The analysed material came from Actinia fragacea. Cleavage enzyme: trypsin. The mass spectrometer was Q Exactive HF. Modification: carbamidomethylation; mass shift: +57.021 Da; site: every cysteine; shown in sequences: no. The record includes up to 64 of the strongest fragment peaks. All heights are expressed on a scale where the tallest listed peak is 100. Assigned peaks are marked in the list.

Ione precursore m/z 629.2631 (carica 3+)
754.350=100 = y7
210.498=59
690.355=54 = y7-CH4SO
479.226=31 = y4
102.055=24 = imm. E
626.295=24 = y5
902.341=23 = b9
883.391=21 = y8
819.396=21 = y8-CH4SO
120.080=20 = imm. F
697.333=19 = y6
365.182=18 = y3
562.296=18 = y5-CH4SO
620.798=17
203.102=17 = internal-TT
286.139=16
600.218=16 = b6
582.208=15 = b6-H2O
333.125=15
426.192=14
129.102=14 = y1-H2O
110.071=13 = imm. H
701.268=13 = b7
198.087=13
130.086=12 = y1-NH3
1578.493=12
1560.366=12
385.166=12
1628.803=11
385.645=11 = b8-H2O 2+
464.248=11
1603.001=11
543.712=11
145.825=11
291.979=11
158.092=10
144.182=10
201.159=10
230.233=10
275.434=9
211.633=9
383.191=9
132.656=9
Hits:
1. GSHCGTTSNTEGAFNM(ox)AK (very high, 99%)
Chemical formula: C74H116N24O30S2
Error: -3.0 ppm
Share of listed intensity explained: 61%
Protein match: Uncharacterized protein LOC116308546 (LOC116308546, A0A6P8JEN2)
Residues: 153-170
Precursor neutral mass: 1884.767 Da
Residues the ladder does not order: G1-T6, S8-N9, M16-K18